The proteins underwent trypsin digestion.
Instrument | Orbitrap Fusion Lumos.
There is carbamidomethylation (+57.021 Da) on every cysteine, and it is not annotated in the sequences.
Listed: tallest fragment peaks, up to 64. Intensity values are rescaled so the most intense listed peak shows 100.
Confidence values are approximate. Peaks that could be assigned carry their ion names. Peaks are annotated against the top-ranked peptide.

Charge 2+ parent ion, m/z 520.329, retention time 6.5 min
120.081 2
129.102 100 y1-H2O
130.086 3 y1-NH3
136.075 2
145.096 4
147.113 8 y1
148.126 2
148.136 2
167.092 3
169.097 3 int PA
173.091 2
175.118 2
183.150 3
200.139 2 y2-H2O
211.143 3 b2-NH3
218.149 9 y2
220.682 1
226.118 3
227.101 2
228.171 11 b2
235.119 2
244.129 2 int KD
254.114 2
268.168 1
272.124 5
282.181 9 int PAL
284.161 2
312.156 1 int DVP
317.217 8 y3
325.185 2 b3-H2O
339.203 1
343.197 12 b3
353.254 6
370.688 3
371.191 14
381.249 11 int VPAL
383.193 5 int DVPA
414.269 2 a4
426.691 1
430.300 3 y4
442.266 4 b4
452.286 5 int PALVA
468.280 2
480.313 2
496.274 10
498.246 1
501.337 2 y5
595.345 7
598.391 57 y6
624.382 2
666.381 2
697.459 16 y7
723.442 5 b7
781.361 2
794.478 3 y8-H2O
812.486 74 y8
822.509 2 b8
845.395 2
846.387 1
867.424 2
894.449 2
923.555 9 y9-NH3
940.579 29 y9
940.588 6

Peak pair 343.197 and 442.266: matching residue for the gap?
The step is 99.069; valine (V) has residue mass 99.068 and matches it.

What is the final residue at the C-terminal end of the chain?
It is lysine (K).

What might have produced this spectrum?
VKDVPALVAK (prob. 99%)

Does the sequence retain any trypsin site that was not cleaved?
1, located after K2.

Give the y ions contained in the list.
y1, y2, y3, y4, y5, y6, y7, y8 and y9.